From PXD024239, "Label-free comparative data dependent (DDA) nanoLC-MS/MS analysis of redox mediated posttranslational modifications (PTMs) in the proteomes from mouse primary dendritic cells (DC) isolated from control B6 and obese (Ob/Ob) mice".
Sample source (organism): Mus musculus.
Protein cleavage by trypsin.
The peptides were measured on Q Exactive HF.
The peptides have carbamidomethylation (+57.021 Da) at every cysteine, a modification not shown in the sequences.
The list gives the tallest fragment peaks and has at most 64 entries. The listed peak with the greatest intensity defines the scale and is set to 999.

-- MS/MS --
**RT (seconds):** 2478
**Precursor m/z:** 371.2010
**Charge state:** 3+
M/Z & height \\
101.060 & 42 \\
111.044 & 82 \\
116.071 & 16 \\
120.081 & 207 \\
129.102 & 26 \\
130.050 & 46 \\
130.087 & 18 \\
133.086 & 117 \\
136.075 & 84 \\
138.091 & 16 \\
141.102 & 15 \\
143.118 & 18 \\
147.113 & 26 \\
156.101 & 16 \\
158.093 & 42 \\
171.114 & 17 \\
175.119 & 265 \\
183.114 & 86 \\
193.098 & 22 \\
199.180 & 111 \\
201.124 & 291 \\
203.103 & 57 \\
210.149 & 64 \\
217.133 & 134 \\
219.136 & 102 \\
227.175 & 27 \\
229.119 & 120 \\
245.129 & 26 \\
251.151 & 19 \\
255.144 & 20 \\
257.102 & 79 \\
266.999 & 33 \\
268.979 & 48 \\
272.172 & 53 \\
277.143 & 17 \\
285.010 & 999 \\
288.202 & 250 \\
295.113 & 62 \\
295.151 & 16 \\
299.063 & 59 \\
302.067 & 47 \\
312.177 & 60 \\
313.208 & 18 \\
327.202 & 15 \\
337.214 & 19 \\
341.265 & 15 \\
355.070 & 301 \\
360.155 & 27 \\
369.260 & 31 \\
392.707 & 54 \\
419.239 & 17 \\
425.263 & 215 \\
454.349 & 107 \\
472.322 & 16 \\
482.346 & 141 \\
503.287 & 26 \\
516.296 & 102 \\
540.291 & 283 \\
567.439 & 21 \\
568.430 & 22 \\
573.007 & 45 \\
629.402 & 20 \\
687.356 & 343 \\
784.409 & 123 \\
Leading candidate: VEVPFDLHR (99%)
PTMs: none | Molecular formula: C51H78N14O14 | Calculated monoisotopic mass: 1110.5822 Da | Intensity explained: 35% | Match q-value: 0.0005 | Cleavage: one end was not made by the enzyme | Order not fixed by the main ion series: V1-E2
Ion assignments: {"imm F": 120.081, "y(1)-17": 158.093, "y(1)": 175.119, "a(2)": 201.124, "b(2)": 229.119, "y(2)-17": 295.151, "y(2)": 312.177, "internal PFD": 360.155, "y(6)^2": 392.707, "y(3)": 425.263, "y(4)": 540.291, "y(5)": 687.356, "y(6)": 784.409}